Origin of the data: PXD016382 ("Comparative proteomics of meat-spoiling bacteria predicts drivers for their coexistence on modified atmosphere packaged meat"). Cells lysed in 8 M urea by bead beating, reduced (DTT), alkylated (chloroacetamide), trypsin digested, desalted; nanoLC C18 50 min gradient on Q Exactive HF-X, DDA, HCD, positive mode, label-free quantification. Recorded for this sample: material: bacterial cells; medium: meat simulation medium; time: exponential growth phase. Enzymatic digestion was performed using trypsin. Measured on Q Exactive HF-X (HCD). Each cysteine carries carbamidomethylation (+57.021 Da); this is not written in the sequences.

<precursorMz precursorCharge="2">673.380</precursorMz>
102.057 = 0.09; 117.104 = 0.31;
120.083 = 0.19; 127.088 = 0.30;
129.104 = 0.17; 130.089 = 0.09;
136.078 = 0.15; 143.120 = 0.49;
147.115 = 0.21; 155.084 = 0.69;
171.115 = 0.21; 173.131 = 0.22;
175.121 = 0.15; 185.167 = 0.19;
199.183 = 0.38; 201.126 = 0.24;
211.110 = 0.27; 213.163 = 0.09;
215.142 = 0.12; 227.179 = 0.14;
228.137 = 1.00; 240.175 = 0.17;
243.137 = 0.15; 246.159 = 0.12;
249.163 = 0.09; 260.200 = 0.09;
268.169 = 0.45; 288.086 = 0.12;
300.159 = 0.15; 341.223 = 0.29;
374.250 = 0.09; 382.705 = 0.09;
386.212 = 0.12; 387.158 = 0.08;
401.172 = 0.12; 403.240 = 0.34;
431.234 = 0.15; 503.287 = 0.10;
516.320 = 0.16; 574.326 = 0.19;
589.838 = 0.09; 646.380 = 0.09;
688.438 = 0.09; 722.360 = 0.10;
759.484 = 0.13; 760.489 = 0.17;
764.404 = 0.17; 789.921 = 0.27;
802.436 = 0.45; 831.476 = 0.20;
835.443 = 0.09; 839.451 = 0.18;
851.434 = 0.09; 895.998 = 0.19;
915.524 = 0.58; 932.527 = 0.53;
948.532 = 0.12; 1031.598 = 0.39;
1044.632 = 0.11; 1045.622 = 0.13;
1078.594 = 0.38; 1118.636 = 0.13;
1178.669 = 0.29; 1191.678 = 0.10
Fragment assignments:
  147.115 y1 +K
  260.200 y2 +I
  503.287 y4 +EN
  574.326 y5 +A
  802.436 y7 +EV
  915.524 y8 +I
  1078.594 y9 +Y
  1191.678 y10 +L
  155.084 b2 +GP
  268.169 b3 +L
  431.234 b4 +Y
  129.104 y1-18
  130.089 y1-17
  127.088 a2
  240.175 a3
  403.240 a4
  102.057 E immonium
  136.078 Y immonium
Interpretation: GPLYIEVAENIK
Posterior probability: 99%
Elemental formula: C62H100N14O19
Intensity explained: 34%
Bond coverage: 8 of 11
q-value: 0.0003
Order not shown by the fragments: G1-P2, E6-V7, E9-N10
Likely also present: IEGVLLTM[+15.9949]LDAR/2 at m/z 673.88, with y1 175.121, b2 243.137, y2 246.159, b3 300.159, y6 722.360, y7 835.443, y8 948.532